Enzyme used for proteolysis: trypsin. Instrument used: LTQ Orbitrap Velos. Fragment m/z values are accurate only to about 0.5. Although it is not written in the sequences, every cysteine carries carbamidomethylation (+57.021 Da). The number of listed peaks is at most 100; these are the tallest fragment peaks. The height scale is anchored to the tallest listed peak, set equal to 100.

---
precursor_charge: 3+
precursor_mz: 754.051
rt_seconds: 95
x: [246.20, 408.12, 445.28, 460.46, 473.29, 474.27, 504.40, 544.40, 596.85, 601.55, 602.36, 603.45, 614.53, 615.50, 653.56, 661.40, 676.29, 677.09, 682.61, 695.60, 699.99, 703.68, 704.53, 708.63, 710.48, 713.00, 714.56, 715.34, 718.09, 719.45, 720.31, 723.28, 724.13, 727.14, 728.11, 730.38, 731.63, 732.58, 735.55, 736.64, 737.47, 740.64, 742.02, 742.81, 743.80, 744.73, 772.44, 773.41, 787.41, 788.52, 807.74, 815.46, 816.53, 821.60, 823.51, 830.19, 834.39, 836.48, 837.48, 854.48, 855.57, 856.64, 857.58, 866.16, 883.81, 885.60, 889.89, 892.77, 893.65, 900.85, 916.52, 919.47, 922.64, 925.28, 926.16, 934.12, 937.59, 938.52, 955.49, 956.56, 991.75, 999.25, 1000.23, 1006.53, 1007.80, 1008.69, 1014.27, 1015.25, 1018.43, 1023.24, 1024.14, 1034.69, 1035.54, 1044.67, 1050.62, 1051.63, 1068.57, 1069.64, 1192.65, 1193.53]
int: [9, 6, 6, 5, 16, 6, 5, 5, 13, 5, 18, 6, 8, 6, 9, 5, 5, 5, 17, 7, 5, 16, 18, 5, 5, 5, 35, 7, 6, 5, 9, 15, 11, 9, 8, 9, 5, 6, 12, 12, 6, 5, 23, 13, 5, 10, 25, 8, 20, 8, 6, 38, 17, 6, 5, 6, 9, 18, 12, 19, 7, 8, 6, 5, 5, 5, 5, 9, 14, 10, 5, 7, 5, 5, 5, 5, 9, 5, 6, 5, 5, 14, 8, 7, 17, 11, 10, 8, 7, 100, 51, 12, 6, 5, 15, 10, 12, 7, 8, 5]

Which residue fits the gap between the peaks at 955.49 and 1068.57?
The gap comes to 113.08. The residue that fits is leucine or isoleucine (L/I), residue mass 113.08.

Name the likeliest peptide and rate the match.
{"NTPVSELITLGESM[Oxidation]GLENLAR": "99%"}

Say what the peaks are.
1023.24 -> y19^2, 772.44 -> y7, 854.48 -> b8, 836.48 -> b8-18, 602.36 -> y5, 473.29 -> y4, 723.28 -> b7-18, 1050.62 -> b10-18, 999.25 -> b19-18^2, 596.85 -> y11^2, 1068.57 -> b10, 1034.69 -> b20-18^2, 744.73 -> b14^2, 1051.63 -> b10-18 iso1, 653.56 -> y12^2, 246.20 -> y2, 937.59 -> b9-18, 1192.65 -> y11, 1069.64 -> b10 iso1, 919.47 -> y8, 1006.53 -> y9, 855.57 -> b8 iso1, 955.49 -> b9, 474.27 -> y4 iso1, 603.45 -> y5 iso1, 1193.53 -> y11 iso1

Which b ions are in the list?
b8, b9, b10 and b14.

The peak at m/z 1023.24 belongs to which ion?
The m/z 1023.24 peak is y19^2, meaning the last 19 residues (PVSELITLGESMGLENLAR), charge 2+.